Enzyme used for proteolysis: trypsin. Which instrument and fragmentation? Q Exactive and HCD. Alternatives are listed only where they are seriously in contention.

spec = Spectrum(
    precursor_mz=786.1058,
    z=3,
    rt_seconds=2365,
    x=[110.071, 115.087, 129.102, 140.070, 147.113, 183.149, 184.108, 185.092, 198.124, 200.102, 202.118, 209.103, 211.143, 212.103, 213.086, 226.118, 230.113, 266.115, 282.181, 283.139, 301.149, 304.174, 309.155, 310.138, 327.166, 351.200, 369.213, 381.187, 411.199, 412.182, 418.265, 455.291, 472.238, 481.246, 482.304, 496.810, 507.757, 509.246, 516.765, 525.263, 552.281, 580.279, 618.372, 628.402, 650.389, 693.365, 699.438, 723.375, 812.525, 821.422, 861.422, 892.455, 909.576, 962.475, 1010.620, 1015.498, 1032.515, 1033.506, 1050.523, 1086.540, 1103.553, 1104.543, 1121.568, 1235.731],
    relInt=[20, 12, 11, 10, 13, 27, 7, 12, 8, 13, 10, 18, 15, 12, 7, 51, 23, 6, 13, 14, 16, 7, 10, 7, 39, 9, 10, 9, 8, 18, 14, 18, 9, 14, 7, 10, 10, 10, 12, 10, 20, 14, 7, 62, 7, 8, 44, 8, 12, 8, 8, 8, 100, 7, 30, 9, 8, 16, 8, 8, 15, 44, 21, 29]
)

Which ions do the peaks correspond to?
110.071 (immonium H), 129.102 (y1-18), 147.113 (y1), 183.149 (int. PI-28), 198.124 (int. PQ-28), 200.102 (int. AQ), 202.118 (a2), 211.143 (int. PI), 212.103 (b2-18), 213.086 (b2-17), 226.118 (int. PQ), 230.113 (b2), 282.181 (int. PIA), 283.139 (b3-18), 301.149 (b3), 309.155 (int. PQT-18), 327.166 (int. PQT), 369.213 (int. APIS), 381.187 (int. HTAA), 411.199 (b4-18), 412.182 (b4-17), 418.265 (y4), 455.291 (y9(2+)), 481.246 (b9-18(2+)), 496.810 (y10-18(2+)), 516.765 (b10-18(2+)), 525.263 (b5-17), 552.281 (b11-18(2+)), 618.372 (y12(2+)), 628.402 (y6), 699.438 (y7), 723.375 (b7-18), 812.525 (y8), 861.422 (b8-17), 909.576 (y9), 962.475 (b9-17), 1010.620 (y10), 1032.515 (b10-18), 1033.506 (b10-17), 1050.523 (b10), 1103.553 (b11-18), 1104.543 (b11-17), 1121.568 (b11), 1235.731 (y12)

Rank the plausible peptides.
1) QTAQIAQHTAAPQTPIAPISALK	almost certain

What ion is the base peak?
m/z: 909.576 | Ion: y9 | Description: the last 9 residues (PIAPISALK), charge 1+

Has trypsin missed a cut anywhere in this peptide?
The peptide contains none.